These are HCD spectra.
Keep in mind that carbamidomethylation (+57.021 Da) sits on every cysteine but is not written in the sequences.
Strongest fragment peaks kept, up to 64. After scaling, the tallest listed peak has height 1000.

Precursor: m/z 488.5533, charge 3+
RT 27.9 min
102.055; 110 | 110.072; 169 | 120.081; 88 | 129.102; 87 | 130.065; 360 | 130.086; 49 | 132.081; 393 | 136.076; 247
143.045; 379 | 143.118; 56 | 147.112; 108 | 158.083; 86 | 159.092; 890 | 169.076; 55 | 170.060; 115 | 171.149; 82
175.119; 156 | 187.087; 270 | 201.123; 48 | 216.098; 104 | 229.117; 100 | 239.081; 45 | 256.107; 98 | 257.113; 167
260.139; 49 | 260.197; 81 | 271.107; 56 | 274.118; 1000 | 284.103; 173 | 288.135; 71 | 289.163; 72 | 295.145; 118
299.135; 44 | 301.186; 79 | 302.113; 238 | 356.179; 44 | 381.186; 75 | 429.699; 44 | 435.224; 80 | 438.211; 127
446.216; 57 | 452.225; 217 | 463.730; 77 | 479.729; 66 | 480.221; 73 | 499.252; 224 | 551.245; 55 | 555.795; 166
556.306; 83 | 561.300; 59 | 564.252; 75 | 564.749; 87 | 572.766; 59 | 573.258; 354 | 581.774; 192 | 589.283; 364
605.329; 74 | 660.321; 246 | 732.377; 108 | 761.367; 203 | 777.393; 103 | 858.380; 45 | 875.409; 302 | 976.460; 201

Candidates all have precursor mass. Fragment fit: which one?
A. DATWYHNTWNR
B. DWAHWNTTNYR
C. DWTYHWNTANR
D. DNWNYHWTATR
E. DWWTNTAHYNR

Answer: E

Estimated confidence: 99%
Assignments: {"y1": 175.119, "y2": 289.163, "y3": 452.225, "y4": 589.283, "y4++": 295.145, "y5": 660.321, "y6": 761.367, "y6++": 381.186, "y7": 875.409, "y7++": 438.211, "y8": 976.460, "y9++": 581.774, "b2": 302.113, "y7-NH3": 858.380, "y7-NH3++": 429.699, "y8-H2O++": 479.729, "y8-NH3++": 480.221, "y9-H2O++": 572.766, "y9-NH3++": 573.258, "b2-H2O": 284.103, "a2": 274.118, "int. TN": 216.098, "int. WT-CO": 260.139, "int. WT": 288.135, "immonium H": 110.072, "immonium Y": 136.076, "immonium W": 159.092}